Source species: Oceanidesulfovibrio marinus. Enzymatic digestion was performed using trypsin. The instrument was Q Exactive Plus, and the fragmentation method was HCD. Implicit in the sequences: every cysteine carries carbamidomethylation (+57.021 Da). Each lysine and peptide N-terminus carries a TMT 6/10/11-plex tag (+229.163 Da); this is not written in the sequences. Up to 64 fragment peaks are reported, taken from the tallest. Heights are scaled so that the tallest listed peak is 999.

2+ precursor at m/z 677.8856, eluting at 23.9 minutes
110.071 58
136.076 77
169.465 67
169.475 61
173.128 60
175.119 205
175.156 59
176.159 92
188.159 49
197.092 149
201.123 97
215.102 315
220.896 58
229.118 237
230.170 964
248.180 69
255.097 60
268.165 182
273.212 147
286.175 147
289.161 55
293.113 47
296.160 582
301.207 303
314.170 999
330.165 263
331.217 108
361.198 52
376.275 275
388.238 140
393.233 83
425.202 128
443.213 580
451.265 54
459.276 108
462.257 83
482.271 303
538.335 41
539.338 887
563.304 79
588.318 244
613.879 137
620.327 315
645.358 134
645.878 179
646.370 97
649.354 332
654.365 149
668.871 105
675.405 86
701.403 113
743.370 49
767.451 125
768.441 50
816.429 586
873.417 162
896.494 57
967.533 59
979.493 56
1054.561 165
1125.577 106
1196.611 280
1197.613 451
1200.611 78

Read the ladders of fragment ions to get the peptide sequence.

Precursor m/z 677.8856 at 2+ works out to 1353.757 Da neutral mass.

Reading from the C-terminal end, the y series starts at water plus a proton (19.018):
y1 376.275: +357.257 = K(+229.16)
y2 539.338: +163.063 = Y
y3 654.365: +115.027 = D
y4 767.451: +113.086 = L/I
y5 896.494: +129.043 = E
y6 967.533: +71.039 = A
y7 1054.561: +87.028 = S
MH+ exceeds the last y ion by 300.20, corresponding to A with the terminal +229.16

From the N-terminus, the b series, with one proton (1.007) as its origin:
b1 301.207: +300.200 = A with the terminal +229.16
b2 388.238: +87.031 = S
b3 459.276: +71.038 = A
b4 588.318: +129.042 = E
b5 701.403: +113.085 = L/I
b6 816.429: +115.026 = D
b7 979.493: +163.064 = Y
Final b -> MH+ less water: 357.26 = K(+229.16)

The assignment is ASAEIDYK, and calculation gives its mass as 1353.755 Da. Caveat: nothing in these steps tells L from I.

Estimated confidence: confident, 99%
What each peak is:
m/z 136.076: imm. Y
m/z 230.170: cleaved tag
m/z 273.212: a1
m/z 296.160: internal-AEI-H2O
m/z 301.207: b1
m/z 314.170: internal-AEI
m/z 376.275: y1
m/z 388.238: b2
m/z 459.276: b3
m/z 539.338: y2
m/z 588.318: b4
m/z 654.365: y3
m/z 701.403: b5
m/z 767.451: y4
m/z 816.429: b6
m/z 896.494: y5
m/z 967.533: y6
m/z 979.493: b7
m/z 1054.561: y7